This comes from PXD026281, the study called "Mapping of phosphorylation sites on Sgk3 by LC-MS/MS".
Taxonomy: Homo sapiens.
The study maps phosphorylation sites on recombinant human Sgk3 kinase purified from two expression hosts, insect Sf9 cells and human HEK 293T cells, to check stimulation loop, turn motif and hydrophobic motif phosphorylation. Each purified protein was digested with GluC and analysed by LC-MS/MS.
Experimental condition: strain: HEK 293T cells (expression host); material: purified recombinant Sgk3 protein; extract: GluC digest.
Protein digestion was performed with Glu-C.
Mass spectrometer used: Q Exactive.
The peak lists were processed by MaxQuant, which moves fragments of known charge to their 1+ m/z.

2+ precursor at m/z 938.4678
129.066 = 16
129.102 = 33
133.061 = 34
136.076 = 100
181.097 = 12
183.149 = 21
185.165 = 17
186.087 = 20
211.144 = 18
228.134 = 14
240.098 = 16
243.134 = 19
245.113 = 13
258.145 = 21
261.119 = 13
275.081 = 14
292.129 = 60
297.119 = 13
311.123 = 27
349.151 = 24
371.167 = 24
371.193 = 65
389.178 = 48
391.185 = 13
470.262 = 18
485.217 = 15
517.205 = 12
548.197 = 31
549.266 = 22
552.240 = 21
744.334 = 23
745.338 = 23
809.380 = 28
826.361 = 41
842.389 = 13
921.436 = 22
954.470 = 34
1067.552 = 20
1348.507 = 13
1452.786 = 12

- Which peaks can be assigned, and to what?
  y2: 133.06
y4: 261.12
y5: 389.18
y6: 552.24
y9: 809.38
b2: 243.13
b3: 371.19
b4: 470.26
b6: 744.33
b8: 954.47
b9: 1067.55
y3-18: 186.09
int(GA): 129.07
int(PI-28): 183.15
int(PI): 211.14
int(QV): 228.13
int(ISG): 258.15
int(C[+57.0215]N): 275.08
int(YQ): 292.13
int(YQG): 349.15
int(C[+57.0215]NPI): 485.22
int(EQVC[+57.0215]): 517.21
imm(Y): 136.08

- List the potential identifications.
  LEQVC[+57.0215]NPIISGLYQGAGG
Probability: 0.99

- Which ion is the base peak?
  m/z 136.076 represents imm(Y), namely the immonium ion of tyrosine.